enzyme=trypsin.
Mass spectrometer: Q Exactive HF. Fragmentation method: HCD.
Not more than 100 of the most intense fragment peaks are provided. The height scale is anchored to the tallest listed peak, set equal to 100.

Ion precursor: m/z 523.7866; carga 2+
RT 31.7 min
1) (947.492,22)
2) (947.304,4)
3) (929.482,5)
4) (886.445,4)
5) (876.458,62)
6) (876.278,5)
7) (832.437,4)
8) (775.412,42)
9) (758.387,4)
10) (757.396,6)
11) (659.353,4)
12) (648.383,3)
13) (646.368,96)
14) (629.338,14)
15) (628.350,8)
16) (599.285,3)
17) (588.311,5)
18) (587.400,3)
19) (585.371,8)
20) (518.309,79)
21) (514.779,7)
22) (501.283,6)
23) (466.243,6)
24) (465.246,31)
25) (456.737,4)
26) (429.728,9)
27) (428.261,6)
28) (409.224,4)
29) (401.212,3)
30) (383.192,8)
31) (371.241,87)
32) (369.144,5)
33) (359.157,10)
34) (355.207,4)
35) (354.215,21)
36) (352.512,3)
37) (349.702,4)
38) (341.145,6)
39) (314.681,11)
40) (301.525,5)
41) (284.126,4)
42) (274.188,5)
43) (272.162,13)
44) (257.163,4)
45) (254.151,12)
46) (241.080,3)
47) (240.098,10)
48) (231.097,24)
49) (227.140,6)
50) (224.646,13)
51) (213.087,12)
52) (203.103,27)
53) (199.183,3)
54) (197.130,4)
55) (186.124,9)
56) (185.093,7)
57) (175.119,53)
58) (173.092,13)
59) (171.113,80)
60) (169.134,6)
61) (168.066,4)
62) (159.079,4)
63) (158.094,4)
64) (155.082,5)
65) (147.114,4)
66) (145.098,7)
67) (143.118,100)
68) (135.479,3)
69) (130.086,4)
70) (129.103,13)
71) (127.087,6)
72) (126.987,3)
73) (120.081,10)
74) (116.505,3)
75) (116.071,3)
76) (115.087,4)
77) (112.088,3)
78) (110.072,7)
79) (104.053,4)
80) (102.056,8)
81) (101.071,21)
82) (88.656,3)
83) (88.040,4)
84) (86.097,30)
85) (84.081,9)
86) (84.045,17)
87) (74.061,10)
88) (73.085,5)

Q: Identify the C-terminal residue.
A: It is arginine (R).

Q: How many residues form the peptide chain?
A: 9 amino acid residues.

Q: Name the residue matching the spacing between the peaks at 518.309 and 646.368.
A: The step is 128.059; glutamine (Q) has residue mass 128.059 and matches it.

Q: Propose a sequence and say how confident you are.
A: VATEQFPVR, secure

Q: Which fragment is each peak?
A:
ion	m/z
a2	143.118
y5	646.368
y3	371.241
b2	171.113
y4	518.309
y7	876.458
y1	175.119
y6	775.412
y8-H2O++	465.246
internal TE-CO	203.103
internal TE	231.097
y8	947.492
immonium Q	101.071
y3-NH3	354.215
immonium E-H2O	84.045
y5-NH3	629.338
b3	272.162
internal AT	173.092
b3-H2O	254.151
internal TE-H2O	213.087
immonium F	120.081
internal TEQ	359.157
immonium T	74.061
y7-H2O++	429.728
b4-H2O	383.192
immonium E	102.056
internal AT-CO	145.098
prec-H2O++	514.779
y4-NH3	501.283
internal TEQ-H2O	341.145
y6-H2O	757.396
internal PV-CO	169.134
y8-H2O	929.482
y2	274.188
internal AT-H2O	155.082
y1-NH3	158.094
y6-NH3	758.387
y2-NH3	257.163
internal PV	197.130
immonium R-NH3	112.088

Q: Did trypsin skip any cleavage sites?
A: Zero missed sites.